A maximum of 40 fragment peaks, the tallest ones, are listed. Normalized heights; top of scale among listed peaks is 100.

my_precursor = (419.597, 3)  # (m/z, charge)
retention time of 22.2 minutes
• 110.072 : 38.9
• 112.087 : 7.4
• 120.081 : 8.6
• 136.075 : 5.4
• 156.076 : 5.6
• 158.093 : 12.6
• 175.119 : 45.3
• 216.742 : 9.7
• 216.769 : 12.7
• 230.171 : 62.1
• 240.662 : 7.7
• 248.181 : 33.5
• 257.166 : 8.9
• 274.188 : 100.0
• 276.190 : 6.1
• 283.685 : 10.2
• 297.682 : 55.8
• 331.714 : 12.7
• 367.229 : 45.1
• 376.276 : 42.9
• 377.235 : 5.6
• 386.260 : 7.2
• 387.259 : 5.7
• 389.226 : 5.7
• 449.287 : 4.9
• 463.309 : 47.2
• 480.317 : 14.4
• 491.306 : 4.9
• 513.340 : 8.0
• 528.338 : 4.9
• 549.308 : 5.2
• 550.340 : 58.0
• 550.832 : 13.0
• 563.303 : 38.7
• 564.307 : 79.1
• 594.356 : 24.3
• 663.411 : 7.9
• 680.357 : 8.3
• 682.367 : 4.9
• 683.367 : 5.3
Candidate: [TMT6plex]-HLNLSSK[TMT6plex]
Confidence: 0.99
PTMs: a TMT 6/10/11-plex tag on the N-terminus and a TMT 6/10/11-plex tag on K7
Chemical formula: C50[13C]8H99N13[15N]2O15
Monoisotopic mass: 1255.7654 Da
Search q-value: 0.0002
Precursor neutral mass: 1255.769 Da
Peak labels: y1 +K[TMT6plex] = 376.28 | y2 +S = 463.31 | y3 +S = 550.34 | b1 +[TMT6plex]-H = 367.23 | b2 +L = 480.32 | b2²⁺ = 240.66 | b3 +N = 594.36 | b3²⁺ = 297.68 | b5-NH3²⁺ = 389.23 | imm H = 110.07 | whole tag = 230.17

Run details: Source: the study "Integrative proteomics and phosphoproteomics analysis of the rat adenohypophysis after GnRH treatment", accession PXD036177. The specimen is from Rattus norvegicus. Experimental condition: material: adenohypophysis; multiplexed conditions: negative control and GnRH (gonadorelin) treated. The digestion used trypsin. The spectra come from Q Exactive HF, and fragmentation was by HCD.